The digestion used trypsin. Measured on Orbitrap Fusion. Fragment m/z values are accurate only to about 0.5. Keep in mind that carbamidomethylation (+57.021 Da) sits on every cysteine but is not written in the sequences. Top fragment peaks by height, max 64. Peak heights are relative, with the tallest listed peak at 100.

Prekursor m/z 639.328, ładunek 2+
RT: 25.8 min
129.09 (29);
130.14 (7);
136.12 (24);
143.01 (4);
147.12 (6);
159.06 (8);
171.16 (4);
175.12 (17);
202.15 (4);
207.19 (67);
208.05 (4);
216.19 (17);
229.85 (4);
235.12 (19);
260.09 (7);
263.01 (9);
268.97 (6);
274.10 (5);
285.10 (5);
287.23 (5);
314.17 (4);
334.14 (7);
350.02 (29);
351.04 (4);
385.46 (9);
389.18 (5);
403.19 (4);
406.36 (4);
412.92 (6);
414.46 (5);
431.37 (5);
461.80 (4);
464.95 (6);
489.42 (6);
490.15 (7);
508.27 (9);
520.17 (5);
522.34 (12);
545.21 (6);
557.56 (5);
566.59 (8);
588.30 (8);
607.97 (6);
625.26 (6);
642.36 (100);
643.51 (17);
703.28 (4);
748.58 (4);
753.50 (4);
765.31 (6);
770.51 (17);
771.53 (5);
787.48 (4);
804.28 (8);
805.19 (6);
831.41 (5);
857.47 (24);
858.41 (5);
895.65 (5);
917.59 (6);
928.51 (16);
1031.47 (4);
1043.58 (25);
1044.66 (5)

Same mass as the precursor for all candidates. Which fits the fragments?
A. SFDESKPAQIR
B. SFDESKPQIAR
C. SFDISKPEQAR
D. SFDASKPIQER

Answer: D

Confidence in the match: 99%
Ion assignments: {"y1+": 175.12, "a2+": 207.19, "b2+": 235.12, "y2-NH3+": 287.23, "b3+": 350.02, "b3+ M+1": 351.04, "b4-H2O+": 403.19, "b5-H2O+": 490.15, "b5+": 508.27, "y9++": 522.34, "y4+": 545.21, "y5-NH3+": 625.26, "y5+": 642.36, "y5+ M+1": 643.51, "y6-NH3+": 753.50, "y6+": 770.51, "y6+ M+1": 771.53, "y7+": 857.47, "y7+ M+1": 858.41, "y8+": 928.51, "y9+": 1043.58, "y9+ M+1": 1044.66}